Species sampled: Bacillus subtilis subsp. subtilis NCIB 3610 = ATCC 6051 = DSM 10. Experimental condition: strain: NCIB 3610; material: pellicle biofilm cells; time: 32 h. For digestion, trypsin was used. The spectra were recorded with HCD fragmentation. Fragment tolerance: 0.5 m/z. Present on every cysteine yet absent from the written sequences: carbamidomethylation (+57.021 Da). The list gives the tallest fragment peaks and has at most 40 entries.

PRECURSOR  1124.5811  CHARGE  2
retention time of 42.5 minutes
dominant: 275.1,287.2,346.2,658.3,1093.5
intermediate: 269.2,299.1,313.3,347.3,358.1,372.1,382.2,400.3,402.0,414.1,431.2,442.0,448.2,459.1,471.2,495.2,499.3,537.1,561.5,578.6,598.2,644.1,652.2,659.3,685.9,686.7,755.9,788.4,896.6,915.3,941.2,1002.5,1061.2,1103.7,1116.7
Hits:
  ASQISQALMSQTSQEPLTTVK (0.99)
Modifications: none
Elemental formula: C94H162N26O35S
Mass error: +2.7 ppm
Matched intensity: 36%
Bond coverage: 7 of 20
Protein: Swarming motility protein SwrC (swrC, O31501)
Residues: 752-772
Protein's organism: Bacillus subtilis
Neutral mass: 2247.148 Da
Peptide ends: one end was not made by the enzyme
Ion assignments: 448.2 is y4; 561.5 is y5; 658.3 is y6; 1002.5 is y9; 1103.7 is y10; 287.2 is b3; 400.3 is b4; 269.2 is b3-H2O; 382.2 is b4-H2O; 598.2 is b6-NH3; 372.1 is a4; 459.1 is a5; 659.3 is y6 13C